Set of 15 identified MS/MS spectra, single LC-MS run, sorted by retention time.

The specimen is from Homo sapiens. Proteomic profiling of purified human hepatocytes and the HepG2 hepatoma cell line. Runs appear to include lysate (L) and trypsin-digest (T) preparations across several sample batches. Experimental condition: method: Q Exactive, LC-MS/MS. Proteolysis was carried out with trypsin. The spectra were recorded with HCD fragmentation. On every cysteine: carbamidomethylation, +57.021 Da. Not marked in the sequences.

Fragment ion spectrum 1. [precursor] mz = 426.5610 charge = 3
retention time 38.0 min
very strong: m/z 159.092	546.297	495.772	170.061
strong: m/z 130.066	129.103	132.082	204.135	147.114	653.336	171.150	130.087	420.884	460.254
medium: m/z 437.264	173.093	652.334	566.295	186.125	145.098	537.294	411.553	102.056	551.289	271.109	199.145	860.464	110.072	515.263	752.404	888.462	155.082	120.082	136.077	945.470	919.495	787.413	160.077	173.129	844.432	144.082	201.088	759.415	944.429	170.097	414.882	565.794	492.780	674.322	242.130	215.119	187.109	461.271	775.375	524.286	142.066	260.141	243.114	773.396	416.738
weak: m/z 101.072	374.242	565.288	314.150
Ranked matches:
#1 WTASNRTSGLGK (almost certain)
Annotated peaks: {"159.092": "immonium W", "546.297": "y11(2+)", "495.772": "y10(2+)", "129.103": "y1-H2O", "204.135": "y2", "147.114": "y1", "130.087": "y1-NH3", "420.884": "parent-NH3(3+)", "460.254": "y9(2+)", "173.093": "int(TA)", "186.125": "y2-H2O", "145.098": "int(TA-CO)", "537.294": "y11-H2O(2+)", "155.082": "int(TA-H2O)", "919.495": "y9", "944.429": "b9-NH3", "187.109": "y2-NH3", "461.271": "y5", "260.141": "a2", "416.738": "y8(2+)", "374.242": "y4"}

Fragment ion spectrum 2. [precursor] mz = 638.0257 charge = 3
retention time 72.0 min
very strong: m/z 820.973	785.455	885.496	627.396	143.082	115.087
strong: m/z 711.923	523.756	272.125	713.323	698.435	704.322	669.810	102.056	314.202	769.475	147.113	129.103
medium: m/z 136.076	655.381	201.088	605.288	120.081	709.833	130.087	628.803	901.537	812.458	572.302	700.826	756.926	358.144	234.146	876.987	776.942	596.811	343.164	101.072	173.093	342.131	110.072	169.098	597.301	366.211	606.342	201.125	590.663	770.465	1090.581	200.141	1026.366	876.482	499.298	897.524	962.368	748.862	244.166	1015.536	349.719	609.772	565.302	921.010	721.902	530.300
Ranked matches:
#1 AAEAFLRQQQAAPNLRK (almost certain)
Annotated peaks: {"820.973": "y14(2+)", "785.455": "y13(2+)", "885.496": "y15(2+)", "627.396": "y5", "143.082": "b2", "115.087": "a2", "711.923": "y12(2+)", "272.125": "b3", "698.435": "y6", "102.056": "immonium E", "314.202": "y5(2+)", "769.475": "y7", "147.113": "y1", "129.103": "y1-H2O", "655.381": "y11(2+)", "201.088": "int(AE)", "120.081": "immonium F", "130.087": "y1-NH3", "812.458": "y14-NH3(2+)", "572.302": "b10(2+)", "876.987": "y15-NH3(2+)", "776.942": "y13-NH3(2+)", "343.164": "b4", "101.072": "immonium Q", "173.093": "int(AE-CO)", "169.098": "int(AP)", "590.663": "y15(3+)", "200.141": "y3-NH3(2+)", "876.482": "y15-H2O(2+)", "897.524": "y8", "1015.536": "b9", "349.719": "y6(2+)", "921.010": "y16(2+)"}

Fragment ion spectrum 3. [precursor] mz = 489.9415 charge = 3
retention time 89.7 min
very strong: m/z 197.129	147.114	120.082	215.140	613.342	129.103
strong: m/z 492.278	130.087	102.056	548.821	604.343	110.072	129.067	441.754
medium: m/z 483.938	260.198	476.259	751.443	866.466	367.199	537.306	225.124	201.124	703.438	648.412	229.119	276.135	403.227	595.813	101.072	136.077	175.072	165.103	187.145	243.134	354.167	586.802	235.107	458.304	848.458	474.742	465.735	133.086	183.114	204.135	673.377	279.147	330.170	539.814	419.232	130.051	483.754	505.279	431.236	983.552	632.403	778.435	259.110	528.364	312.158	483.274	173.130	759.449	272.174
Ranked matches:
#1 EIELTHRMPTLK (almost certain)
Annotated peaks: {"147.114": "y1", "215.140": "a2", "613.342": "y10(2+)", "129.103": "y1-H2O", "492.278": "y8(2+)", "130.087": "y1-NH3", "102.056": "a1", "548.821": "y9(2+)", "604.343": "y10-H2O(2+)", "110.072": "immonium H", "441.754": "y7(2+)", "483.938": "parent-H2O(3+)", "260.198": "y2", "225.124": "b2-H2O", "243.134": "b2", "354.167": "b3-H2O", "458.304": "y4", "539.814": "y9-H2O(2+)", "431.236": "b7-H2O(2+)", "983.552": "y8", "483.274": "y8-H2O(2+)"}

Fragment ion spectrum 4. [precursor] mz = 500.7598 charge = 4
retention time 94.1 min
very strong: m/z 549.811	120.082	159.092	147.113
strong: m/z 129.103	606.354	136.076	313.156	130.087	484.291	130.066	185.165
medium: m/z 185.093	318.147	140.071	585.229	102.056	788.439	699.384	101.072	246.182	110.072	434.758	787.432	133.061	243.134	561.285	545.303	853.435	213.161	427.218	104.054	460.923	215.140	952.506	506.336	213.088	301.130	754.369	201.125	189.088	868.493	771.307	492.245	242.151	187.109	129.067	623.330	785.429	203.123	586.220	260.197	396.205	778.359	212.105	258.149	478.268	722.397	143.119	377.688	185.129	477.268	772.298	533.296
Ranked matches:
#1 QTSDGNWLMVHRTEVVK (highly likely)
Annotated peaks: {"549.811": "y9(2+)", "159.092": "immonium W", "147.113": "y1", "129.103": "y1-H2O", "606.354": "y10(2+)", "130.087": "y1-NH3", "484.291": "y8(2+)", "585.229": "b6-H2O", "102.056": "immonium E", "699.384": "y11(2+)", "101.072": "a1", "246.182": "y2", "110.072": "immonium H", "434.758": "y7(2+)", "104.054": "immonium M", "213.088": "b2-NH3", "301.130": "int(NW)", "189.088": "int(TS)", "868.493": "y7", "771.307": "b7-H2O", "586.220": "b6-NH3", "212.105": "b2-H2O", "772.298": "b7-NH3"}

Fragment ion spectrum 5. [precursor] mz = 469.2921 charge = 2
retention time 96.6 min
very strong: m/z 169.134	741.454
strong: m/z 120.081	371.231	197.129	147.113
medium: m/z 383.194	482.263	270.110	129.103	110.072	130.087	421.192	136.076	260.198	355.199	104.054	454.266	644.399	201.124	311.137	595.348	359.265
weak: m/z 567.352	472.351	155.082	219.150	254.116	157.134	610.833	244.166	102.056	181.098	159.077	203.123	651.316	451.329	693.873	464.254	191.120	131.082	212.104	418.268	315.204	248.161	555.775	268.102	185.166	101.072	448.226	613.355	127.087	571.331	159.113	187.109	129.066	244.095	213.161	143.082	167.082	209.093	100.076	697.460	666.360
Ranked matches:
#1 PVPGDLVLK (almost certain)
Annotated peaks: {"169.134": "a2", "741.454": "y7", "371.231": "y7(2+)", "197.129": "b2", "147.113": "y1", "383.194": "int(PGDL)", "482.263": "int(PGDLV)", "270.110": "int(PGD)", "129.103": "y1-H2O", "130.087": "y1-NH3", "260.198": "y2", "644.399": "y6", "595.348": "int(PGDLVL)", "359.265": "y3", "472.351": "y4", "155.082": "int(PG)", "185.166": "int(LV-CO)", "448.226": "b5-H2O", "127.087": "int(PG-CO)", "213.161": "int(LV)"}

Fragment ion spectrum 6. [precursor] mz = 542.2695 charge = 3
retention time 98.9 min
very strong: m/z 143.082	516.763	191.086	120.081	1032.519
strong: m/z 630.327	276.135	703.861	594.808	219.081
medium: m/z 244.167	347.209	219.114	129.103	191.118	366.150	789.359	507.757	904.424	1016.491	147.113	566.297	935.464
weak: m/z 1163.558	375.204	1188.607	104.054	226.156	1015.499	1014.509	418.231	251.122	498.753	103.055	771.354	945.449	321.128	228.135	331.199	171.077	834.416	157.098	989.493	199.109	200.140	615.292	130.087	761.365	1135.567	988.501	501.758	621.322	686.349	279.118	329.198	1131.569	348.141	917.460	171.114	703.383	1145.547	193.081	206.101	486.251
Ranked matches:
#1 SMFAGVPTMRESSPK (almost certain)
Annotated peaks: {"516.763": "y9(2+)", "191.086": "a2", "120.081": "immonium F", "1032.519": "y9", "630.327": "y12(2+)", "276.135": "int(FAG)", "703.861": "y13(2+)", "594.808": "y11(2+)", "219.081": "b2", "244.167": "y2", "219.114": "int(FA)", "129.103": "y1-H2O", "191.118": "int(FA-CO)", "366.150": "b3", "507.757": "y9-H2O(2+)", "147.113": "y1", "566.297": "y10(2+)", "935.464": "y8", "375.204": "int(FAGV)", "1188.607": "y11", "104.054": "immonium M", "226.156": "y2-H2O", "1015.499": "y9-NH3", "1014.509": "y9-H2O", "418.231": "y4", "251.122": "int(MF-CO)", "228.135": "int(AGV)", "331.199": "y3", "834.416": "y7", "157.098": "y3-H2O(2+)", "199.109": "int(PT)", "615.292": "int(PTMRE)", "130.087": "y1-NH3", "621.322": "y12-H2O(2+)", "686.349": "y6-NH3", "279.118": "int(MF)", "348.141": "b3-H2O", "917.460": "y8-H2O", "171.114": "int(PT-CO)", "703.383": "y6", "486.251": "int(PTMR)"}

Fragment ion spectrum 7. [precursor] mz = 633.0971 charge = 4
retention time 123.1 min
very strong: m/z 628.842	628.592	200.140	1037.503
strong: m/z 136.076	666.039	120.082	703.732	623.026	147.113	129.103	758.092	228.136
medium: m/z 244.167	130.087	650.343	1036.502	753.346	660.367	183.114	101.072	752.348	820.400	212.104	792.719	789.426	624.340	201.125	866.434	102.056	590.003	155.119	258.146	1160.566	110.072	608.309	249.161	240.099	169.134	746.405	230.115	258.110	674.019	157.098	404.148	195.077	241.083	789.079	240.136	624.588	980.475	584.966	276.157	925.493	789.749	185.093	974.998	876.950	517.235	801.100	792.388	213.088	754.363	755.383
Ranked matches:
#1 QEYLEVQRQLAIQRLQEQEK (highly likely)
Annotated peaks: {"628.842": "parent-NH3(4+)", "628.592": "parent-H2O(4+)", "200.140": "int(VQ-CO)", "136.076": "immonium Y", "666.039": "y16(3+)", "703.732": "y17(3+)", "623.026": "y15(3+)", "147.113": "y1", "129.103": "y1-H2O", "758.092": "y18(3+)", "228.136": "int(VQ)", "130.087": "y1-NH3", "101.072": "a1", "102.056": "immonium E", "590.003": "y14(3+)", "258.146": "y2-H2O", "240.099": "b2-H2O", "230.115": "a2", "258.110": "b2", "404.148": "b3-NH3", "241.083": "b2-NH3", "276.157": "y2", "517.235": "b4-NH3", "801.100": "y19(3+)"}

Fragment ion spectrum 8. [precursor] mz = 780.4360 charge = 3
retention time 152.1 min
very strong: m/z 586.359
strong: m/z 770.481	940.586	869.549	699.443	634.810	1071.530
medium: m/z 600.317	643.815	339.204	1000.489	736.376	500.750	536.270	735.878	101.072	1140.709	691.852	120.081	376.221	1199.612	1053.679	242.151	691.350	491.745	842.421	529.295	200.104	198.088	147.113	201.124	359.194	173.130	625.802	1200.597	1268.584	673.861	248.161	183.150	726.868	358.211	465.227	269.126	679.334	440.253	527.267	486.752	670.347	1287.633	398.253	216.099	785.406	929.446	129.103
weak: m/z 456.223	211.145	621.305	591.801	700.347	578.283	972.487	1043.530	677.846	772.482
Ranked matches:
#1 IQRMPSESAAQSLAVALPLQTK (almost certain)
Annotated peaks: {"586.359": "y5", "770.481": "y7", "940.586": "y9", "869.549": "y8", "699.443": "y6", "634.810": "b12-H2O(2+)", "1071.530": "b10", "643.815": "b12(2+)", "339.204": "int(PLQ)", "1000.489": "b9", "736.376": "b14(2+)+i", "500.750": "b9(2+)", "536.270": "b10(2+)", "735.878": "b14(2+)", "101.072": "immonium Q", "1140.709": "y11", "691.852": "b13-H2O(2+)+i", "376.221": "y3", "1053.679": "y10", "242.151": "b2", "691.350": "b13-H2O(2+)", "491.745": "b9-H2O(2+)", "842.421": "b7", "529.295": "b4", "200.104": "int(AQ)", "198.088": "int(QS-H2O)", "147.113": "y1", "201.124": "int(SL)", "359.194": "y3-NH3", "173.130": "int(SL-CO)", "248.161": "y2", "183.150": "int(LP-CO)", "726.868": "b14-H2O(2+)", "358.211": "y3-H2O", "465.227": "b8(2+)", "440.253": "int(PLQT)", "527.267": "b10-H2O(2+)", "398.253": "b3", "216.099": "int(QS)", "785.406": "b15(2+)", "129.103": "y1-H2O", "456.223": "b8-H2O(2+)", "211.145": "int(LP)", "1043.530": "a10"}

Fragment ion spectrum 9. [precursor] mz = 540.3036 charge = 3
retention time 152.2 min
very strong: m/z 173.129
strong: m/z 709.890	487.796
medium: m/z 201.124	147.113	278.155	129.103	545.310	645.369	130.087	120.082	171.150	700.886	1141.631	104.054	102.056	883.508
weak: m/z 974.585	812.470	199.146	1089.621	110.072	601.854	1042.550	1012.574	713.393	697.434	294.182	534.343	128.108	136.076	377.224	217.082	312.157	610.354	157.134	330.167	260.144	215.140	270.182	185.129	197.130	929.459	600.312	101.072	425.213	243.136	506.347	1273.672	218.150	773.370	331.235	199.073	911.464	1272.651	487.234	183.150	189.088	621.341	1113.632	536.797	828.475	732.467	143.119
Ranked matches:
#1 SLESIN(deam)SRLQLVMK (almost certain)
Annotated peaks: {"173.129": "a2", "709.890": "y12(2+)", "487.796": "y8(2+)", "201.124": "b2", "147.113": "y1", "278.155": "y2", "129.103": "y1-H2O", "545.310": "y9(2+)", "645.369": "y11(2+)", "130.087": "y1-NH3", "700.886": "y12-H2O(2+)", "104.054": "immonium M", "102.056": "immonium E", "974.585": "y8", "1089.621": "y9", "601.854": "y10(2+)", "377.224": "y3", "217.082": "int(ES)", "312.157": "b3-H2O", "330.167": "b3", "260.144": "y2-H2O", "215.140": "int(LE-CO)", "101.072": "immonium Q", "243.136": "int(LE)", "199.073": "int(ES-H2O)", "189.088": "int(ES-CO)", "536.797": "y9-NH3(2+)"}

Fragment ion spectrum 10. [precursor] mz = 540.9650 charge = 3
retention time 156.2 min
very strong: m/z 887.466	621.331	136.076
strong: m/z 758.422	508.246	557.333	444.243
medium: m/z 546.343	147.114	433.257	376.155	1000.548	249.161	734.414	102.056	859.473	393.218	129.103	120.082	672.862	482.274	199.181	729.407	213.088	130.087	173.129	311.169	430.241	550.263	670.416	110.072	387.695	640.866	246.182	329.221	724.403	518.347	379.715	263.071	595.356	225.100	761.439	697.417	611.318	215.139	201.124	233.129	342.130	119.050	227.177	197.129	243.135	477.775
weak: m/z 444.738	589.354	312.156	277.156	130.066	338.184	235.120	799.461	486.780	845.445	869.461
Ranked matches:
#1 YLRIPDEIIDM(ox)VK (almost certain)
Annotated peaks: {"887.466": "b7", "621.331": "y5", "136.076": "immonium Y", "758.422": "b6", "508.246": "y4", "557.333": "y5-CH4SO", "546.343": "b4", "147.114": "y1", "433.257": "b3", "376.155": "int(IDM(ox))", "1000.548": "b8", "249.161": "a2", "734.414": "y6", "102.056": "immonium E", "859.473": "a7", "393.218": "y3", "129.103": "y1-H2O", "672.862": "y11(2+)", "482.274": "int(RIPD)", "199.181": "int(II-CO)", "729.407": "y12(2+)", "213.088": "int(PD)", "130.087": "y1-NH3", "311.169": "y5(2+)", "670.416": "y6-CH4SO", "640.866": "y11-CH4SO(2+)", "246.182": "y2", "329.221": "y3-CH4SO", "518.347": "a4", "379.715": "b6(2+)", "263.071": "int(DM(ox))", "215.139": "int(EI-CO)", "342.130": "int(PDE)", "227.177": "int(II)", "243.135": "int(EI)", "277.156": "b2", "799.461": "y7-CH4SO", "845.445": "y7-H2O", "869.461": "b7-H2O"}

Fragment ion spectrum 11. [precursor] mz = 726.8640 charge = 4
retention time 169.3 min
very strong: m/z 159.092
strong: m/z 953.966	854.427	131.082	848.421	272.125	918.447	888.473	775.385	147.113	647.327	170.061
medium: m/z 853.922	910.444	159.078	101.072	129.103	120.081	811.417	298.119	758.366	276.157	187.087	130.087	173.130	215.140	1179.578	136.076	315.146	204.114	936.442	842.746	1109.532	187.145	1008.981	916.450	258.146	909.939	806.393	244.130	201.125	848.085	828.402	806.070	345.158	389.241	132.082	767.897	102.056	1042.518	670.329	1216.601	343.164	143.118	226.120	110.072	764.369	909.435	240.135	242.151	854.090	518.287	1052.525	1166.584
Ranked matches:
#1 SAWQTLNEFARAHTSSTQLQEELEK (almost certain)
Annotated peaks: {"159.092": "immonium W", "131.082": "a2", "888.473": "y7", "775.385": "y6", "147.113": "y1", "647.327": "y5", "159.078": "b2", "101.072": "immonium Q", "129.103": "y1-H2O", "120.081": "immonium F", "811.417": "y21(3+)", "758.366": "y6-NH3", "276.157": "y2", "130.087": "y1-NH3", "215.140": "int(TL)", "315.146": "int(WQ)", "936.442": "b17-NH3(2+)", "1109.532": "y19(2+)", "187.145": "int(TL-CO)", "1008.981": "b18(2+)", "258.146": "y2-H2O", "345.158": "b3", "389.241": "y3", "102.056": "immonium E", "670.329": "b6-NH3", "1216.601": "y21(2+)", "110.072": "immonium H", "242.151": "int(QL)", "854.090": "y22(3+)", "518.287": "y4", "1052.525": "y18(2+)"}

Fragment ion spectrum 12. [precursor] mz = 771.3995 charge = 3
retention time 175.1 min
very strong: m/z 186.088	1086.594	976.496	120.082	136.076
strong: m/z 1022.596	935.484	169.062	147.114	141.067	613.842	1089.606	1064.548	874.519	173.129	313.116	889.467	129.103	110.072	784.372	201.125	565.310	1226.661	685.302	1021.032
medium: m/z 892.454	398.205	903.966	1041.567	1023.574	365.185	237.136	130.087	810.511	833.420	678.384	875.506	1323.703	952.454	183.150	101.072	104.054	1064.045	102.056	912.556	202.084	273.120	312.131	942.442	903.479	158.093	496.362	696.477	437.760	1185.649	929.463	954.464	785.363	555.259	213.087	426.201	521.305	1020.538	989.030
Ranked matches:
#1 ANSGLSMESIHVPDPVISIAM(ox)K (highly likely)
Annotated peaks: {"186.088": "b2", "1086.594": "y10", "1022.596": "y10-CH4SO", "935.484": "y17(2+)", "169.062": "b2-NH3", "147.114": "y1", "1064.548": "y20(2+)+i", "874.519": "y8", "313.116": "b4-NH3", "129.103": "y1-H2O", "110.072": "immonium H", "565.310": "y5", "365.185": "y3", "130.087": "y1-NH3", "810.511": "y8-CH4SO", "678.384": "y6", "104.054": "immonium M", "1064.045": "y20(2+)", "102.056": "immonium E", "273.120": "b3", "312.131": "b4-H2O", "903.479": "y17-CH4SO(2+)", "158.093": "a2", "437.760": "y8(2+)", "1185.649": "y11", "555.259": "b11-H2O(2+)", "426.201": "b5-NH3", "1020.538": "y19(2+)"}

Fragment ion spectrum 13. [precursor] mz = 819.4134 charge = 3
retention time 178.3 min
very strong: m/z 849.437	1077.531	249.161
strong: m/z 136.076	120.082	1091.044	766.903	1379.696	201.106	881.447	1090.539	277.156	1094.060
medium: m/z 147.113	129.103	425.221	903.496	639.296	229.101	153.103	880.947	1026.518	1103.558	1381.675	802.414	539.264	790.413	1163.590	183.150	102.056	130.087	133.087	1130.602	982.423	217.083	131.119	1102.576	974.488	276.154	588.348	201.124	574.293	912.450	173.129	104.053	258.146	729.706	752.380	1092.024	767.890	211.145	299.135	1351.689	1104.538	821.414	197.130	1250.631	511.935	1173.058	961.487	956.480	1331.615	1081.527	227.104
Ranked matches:
#1 LYEEVRIPYSEPMPLSFEEK (almost certain)
Annotated peaks: {"849.437": "y7", "1077.531": "y9", "249.161": "a2", "136.076": "immonium Y", "120.082": "immonium F", "1091.044": "b18(2+)", "1379.696": "b11", "201.106": "int(PM-CO)", "1090.539": "y18(2+)", "277.156": "b2", "147.113": "y1", "129.103": "y1-H2O", "425.221": "y7(2+)", "903.496": "b7", "639.296": "y5", "229.101": "int(PM)", "1026.518": "b17(2+)", "539.264": "y9(2+)", "790.413": "b6", "1163.590": "b9", "183.150": "int(IP-CO)", "102.056": "immonium E", "130.087": "y1-NH3", "217.083": "int(SE)", "276.154": "y2", "201.124": "int(LS)", "173.129": "int(LS-CO)", "104.053": "immonium M", "258.146": "y2-H2O", "752.380": "y6", "211.145": "int(IP)", "1351.689": "a11", "1250.631": "b10", "961.487": "y16(2+)", "1081.527": "y18-H2O(2+)", "227.104": "int(EP)"}

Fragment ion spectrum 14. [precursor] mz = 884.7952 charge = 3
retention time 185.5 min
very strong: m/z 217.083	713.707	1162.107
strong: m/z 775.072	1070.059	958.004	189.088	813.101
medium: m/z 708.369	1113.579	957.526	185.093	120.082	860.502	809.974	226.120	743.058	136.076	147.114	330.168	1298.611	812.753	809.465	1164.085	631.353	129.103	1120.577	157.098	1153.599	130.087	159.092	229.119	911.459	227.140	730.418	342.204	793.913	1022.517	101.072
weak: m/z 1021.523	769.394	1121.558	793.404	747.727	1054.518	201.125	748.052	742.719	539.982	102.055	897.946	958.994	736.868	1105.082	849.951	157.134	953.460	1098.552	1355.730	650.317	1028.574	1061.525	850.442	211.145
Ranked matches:
#1 SEIPSPQSQLLEDAEANLVGREAAK (almost certain)
Annotated peaks: {"217.083": "b2", "1162.107": "y22(2+)", "775.072": "y22(3+)", "1070.059": "y20(2+)", "189.088": "a2", "1113.579": "y21(2+)", "147.114": "y1", "330.168": "b3", "631.353": "y6", "129.103": "y1-H2O", "1153.599": "y22-NH3(2+)", "130.087": "y1-NH3", "730.418": "y7", "101.072": "immonium Q", "1021.523": "y19(2+)", "793.404": "y15(2+)", "201.125": "y2-NH3", "102.055": "immonium E", "736.868": "y14(2+)", "849.951": "y16(2+)", "1028.574": "y10", "1061.525": "y20-NH3(2+)"}

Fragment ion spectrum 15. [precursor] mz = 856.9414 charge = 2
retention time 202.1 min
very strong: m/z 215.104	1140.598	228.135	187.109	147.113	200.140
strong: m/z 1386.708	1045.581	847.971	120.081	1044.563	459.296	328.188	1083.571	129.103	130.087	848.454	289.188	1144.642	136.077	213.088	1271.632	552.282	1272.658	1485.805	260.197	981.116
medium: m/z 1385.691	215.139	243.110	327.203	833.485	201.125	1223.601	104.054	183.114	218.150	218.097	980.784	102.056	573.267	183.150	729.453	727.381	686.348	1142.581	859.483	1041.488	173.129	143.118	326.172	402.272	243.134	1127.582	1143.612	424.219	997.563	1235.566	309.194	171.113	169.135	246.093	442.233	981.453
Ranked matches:
#1 DVINMGSYNFLGLAAK (almost certain)
Annotated peaks: {"215.104": "b2", "1140.598": "y11", "228.135": "int(IN)", "187.109": "a2", "147.113": "y1", "200.140": "y2-H2O", "120.081": "immonium F", "459.296": "y5", "328.188": "b3", "1083.571": "y10", "129.103": "y1-H2O", "130.087": "y1-NH3", "289.188": "y3", "136.077": "immonium Y", "1271.632": "y12", "1385.691": "y13", "327.203": "int(VIN)", "833.485": "y8", "201.125": "y2-NH3", "104.054": "immonium M", "218.150": "y2", "218.097": "int(NM-CO)", "573.267": "b5", "143.118": "int(LG-CO)", "402.272": "y4", "424.219": "b4-H2O", "171.113": "int(LG)", "246.093": "int(NM)", "442.233": "b4"}